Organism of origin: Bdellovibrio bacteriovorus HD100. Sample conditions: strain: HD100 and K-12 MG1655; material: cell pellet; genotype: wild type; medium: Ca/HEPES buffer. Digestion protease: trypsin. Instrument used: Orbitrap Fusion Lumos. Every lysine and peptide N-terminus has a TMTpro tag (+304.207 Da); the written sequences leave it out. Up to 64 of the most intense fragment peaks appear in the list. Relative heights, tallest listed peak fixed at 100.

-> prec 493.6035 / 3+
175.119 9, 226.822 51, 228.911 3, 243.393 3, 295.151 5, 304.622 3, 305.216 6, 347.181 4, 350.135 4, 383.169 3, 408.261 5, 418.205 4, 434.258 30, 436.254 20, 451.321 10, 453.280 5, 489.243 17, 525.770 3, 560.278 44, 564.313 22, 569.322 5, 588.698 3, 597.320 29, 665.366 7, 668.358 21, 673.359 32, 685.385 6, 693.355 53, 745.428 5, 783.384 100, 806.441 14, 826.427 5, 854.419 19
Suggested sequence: MQEIIAAQDR [very high, 99%]
PTMs: only the fixed ones
Chemical formula: C56[13C]7H108N16[15N]2O20S
Explained intensity: 43%
Cleavages seen: 8 of 9
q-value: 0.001
Source protein: tRNA pseudouridine synthase A (truA, Q6MQH6)
Location: 223-232
Species: Bdellovibrio bacteriovorus
Observed mass: 1477.789 Da
Annotated peaks:
* 175.119 = y1+
* 418.205 = y3+
* 489.243 = y4+
* 560.278 = y5+
* 673.359 = y6+
* 436.254 = b1+
* 564.313 = b2+
* 693.355 = b3+
* 806.441 = b4+
* 408.261 = a1+
* 665.366 = a3+
* 305.216 = whole tag